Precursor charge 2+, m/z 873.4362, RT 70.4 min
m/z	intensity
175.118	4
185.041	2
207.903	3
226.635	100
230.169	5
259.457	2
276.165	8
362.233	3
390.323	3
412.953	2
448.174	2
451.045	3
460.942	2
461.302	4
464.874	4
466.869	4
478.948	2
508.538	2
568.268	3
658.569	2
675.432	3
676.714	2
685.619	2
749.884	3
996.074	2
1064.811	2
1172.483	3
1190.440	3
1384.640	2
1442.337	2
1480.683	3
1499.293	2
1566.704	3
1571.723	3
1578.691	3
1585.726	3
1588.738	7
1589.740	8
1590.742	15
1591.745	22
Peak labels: 175.118: y1+; 276.165: y2+; 362.233: b1+; 461.302: b2+; 568.268: y4+; 675.432: b4+; 1172.483: y9+; 1384.640: y11+
Peptide call: [TMTpro]-GVITMNEEYETR (0.90)
Formula: C68[13C]7H121N17[15N]2O26S; Theoretical neutral mass: 1744.8626 Da; Error: -2.7 ppm; Share of listed intensity explained: 12%; Cleavages seen: 7 of 11; Residues the ladder does not order: M5-E8, Y9-E10

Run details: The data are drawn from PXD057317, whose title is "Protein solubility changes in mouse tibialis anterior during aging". The sample is from Mus musculus. The digest was prepared with trypsin. These are HCD spectra acquired on Orbitrap Exploris 480.